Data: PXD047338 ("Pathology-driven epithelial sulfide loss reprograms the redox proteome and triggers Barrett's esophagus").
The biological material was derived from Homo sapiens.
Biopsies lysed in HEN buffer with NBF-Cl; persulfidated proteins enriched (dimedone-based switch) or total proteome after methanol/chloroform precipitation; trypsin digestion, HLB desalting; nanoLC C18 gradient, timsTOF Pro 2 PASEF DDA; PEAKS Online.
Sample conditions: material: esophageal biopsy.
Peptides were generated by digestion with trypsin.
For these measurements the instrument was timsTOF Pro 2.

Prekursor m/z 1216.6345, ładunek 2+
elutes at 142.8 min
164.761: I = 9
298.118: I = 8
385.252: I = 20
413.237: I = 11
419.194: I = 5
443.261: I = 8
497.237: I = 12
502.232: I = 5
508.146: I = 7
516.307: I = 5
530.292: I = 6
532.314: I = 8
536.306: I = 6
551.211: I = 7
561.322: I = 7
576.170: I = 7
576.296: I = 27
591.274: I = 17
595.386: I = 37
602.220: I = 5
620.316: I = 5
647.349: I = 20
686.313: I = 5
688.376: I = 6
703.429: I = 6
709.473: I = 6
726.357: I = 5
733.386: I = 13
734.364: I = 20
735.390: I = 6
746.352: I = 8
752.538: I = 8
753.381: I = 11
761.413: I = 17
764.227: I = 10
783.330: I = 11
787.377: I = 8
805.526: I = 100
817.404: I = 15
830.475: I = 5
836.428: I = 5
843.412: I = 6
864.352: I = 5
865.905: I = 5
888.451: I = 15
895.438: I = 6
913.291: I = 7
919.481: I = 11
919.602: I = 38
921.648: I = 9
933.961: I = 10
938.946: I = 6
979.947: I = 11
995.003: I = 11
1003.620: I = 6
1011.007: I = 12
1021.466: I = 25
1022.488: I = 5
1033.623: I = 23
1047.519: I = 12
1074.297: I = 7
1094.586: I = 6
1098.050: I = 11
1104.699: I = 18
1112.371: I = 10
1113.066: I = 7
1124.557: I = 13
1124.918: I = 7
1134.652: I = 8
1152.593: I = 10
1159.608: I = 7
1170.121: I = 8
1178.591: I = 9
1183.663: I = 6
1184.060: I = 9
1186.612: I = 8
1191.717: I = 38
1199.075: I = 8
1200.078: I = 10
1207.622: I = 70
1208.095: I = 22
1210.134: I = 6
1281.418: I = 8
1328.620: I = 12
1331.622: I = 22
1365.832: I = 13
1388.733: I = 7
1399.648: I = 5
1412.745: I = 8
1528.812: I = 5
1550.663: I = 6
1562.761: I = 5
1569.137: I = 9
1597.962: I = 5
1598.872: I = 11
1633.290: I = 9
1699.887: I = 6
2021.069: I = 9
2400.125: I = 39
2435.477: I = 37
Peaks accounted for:
385.252	y3
413.237	b4
576.296	b5
595.386	y5
647.349	b6
734.364	b7
805.526	y7
817.404	b8-H2O
888.451	b9-H2O
1021.466	b10
1033.623	y9
1104.699	y10
1191.717	y11
1207.622	prec-H2O^2
1208.095	prec-NH3^2
1328.620	b13
1399.648	b14
Putative IDs:
1) DLIAYASTADGYSADLPLPLPIR | 99%
Modifications: none
Elemental formula: C111H174N26O35
Calculated monoisotopic mass: 2431.2635 Da
Precursor error: -3.7 ppm
Matched intensity: 38%
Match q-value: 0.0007
Protein: Desmocollin-3 (DSC3, Q14574)
Protein's organism: Homo sapiens
Precursor neutral mass: 2431.254 Da
Order not shown by the fragments: D1-A4, T8-D10, G11-Y12, D15-L16, P17-L18, P19-L20, P21-R23